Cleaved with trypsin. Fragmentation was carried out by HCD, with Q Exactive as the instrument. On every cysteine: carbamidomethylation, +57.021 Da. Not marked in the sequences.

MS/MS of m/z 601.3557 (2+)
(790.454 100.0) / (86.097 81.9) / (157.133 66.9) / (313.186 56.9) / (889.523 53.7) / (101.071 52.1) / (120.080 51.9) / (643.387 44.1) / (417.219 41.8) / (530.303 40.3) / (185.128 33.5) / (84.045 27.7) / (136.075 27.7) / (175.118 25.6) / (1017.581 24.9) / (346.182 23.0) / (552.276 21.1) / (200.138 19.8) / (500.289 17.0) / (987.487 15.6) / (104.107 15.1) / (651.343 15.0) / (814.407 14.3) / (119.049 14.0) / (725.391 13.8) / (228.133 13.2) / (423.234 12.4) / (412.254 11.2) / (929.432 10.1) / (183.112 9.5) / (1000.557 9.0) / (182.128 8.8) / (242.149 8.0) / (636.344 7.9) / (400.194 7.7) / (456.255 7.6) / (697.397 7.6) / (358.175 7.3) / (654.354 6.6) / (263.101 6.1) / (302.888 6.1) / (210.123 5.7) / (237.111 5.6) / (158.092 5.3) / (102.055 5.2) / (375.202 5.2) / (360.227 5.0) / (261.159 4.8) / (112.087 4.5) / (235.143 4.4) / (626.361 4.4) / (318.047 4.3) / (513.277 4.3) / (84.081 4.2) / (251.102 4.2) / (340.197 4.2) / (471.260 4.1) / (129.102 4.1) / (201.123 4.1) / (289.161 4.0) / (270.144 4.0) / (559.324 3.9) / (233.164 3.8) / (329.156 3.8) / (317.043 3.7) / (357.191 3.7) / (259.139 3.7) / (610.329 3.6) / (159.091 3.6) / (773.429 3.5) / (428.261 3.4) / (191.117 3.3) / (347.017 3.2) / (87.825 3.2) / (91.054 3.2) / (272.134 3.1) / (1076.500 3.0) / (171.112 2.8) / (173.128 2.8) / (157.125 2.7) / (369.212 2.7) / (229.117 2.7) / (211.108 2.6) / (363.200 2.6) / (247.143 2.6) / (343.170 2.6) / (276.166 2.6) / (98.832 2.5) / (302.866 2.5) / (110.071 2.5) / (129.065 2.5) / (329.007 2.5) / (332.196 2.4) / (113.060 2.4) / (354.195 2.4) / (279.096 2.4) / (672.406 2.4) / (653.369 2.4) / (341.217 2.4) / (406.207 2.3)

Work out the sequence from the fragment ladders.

Precursor (2+) at m/z 601.3557: neutral mass 1200.697 Da.

y series, reading in from the C-terminus, initial value water plus a proton (19.018):
y1 175.118: +156.100 = R
y2 289.161: +114.043 = N
y3 346.182: +57.021 = G
y4 417.219: +71.037 = A
y5 530.303: +113.084 = L/I
y6 643.387: +113.084 = L/I
y7 790.454: +147.067 = F
y8 889.523: +99.069 = V
y9 1017.581: +128.058 = Q
From: last y ion; to: whole peptide (MH+); difference: 184.12 = a gap that fits A + L/I (order open)

We read the b series from the N-terminus, starting from a proton (1.007):
b2 185.128: +184.121 = a gap that fits A + L/I (order open)
b3 313.186: +128.058 = Q
b4 412.254: +99.068 = V
b5 559.324: +147.070 = F
b6 672.406: +113.082 = L/I

Reading, N- to C-terminus: {184.121}QVFLLAGNR (unresolved stretches are given as masses). I and L are not distinguished.

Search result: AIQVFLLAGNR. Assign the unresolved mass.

Gap 184.121 -> AI (184.121)
Calculated mass 1200.698 Da; observed 1200.697 Da.

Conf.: almost certain, 99%
Interpreted peaks:
- y7, 790.454
- immonium L/I, 86.097
- a2, 157.133
- b3, 313.186
- y8, 889.523
- immonium Q, 101.071
- immonium F, 120.080
- y6, 643.387
- y4, 417.219
- y5, 530.303
- b2, 185.128
- immonium Q-NH3, 84.045
- y1, 175.118
- y9, 1017.581
- y3, 346.182
- QV-CO internal, 200.138
- QV internal, 228.133
- b4, 412.254
- y9-NH3, 1000.557
- IQ internal, 242.149
- y4-NH3, 400.194
- y1-NH3, 158.092
- QVF internal, 375.202
- VFL internal, 360.227
- FL internal, 261.159
- immonium R-NH3, 112.087
- y6-NH3, 626.361
- y5-NH3, 513.277
- y2, 289.161
- b5, 559.324
- FL-CO internal, 233.164
- y3-NH3, 329.156
- y7-NH3, 773.429
- y2-NH3, 272.134
- VF internal, 247.143
- AG internal, 129.065
- b6, 672.406
- IQV internal, 341.217
Probably mixed in: GRELPTAFDYVEFTR [z=3] - y2 276.166, b3 343.170, y3 423.234, b4 456.255, y4 552.276, y5 651.343, b6 654.354, b7 725.391, y6 814.407, y7 929.432, b9 987.487, y8 1076.500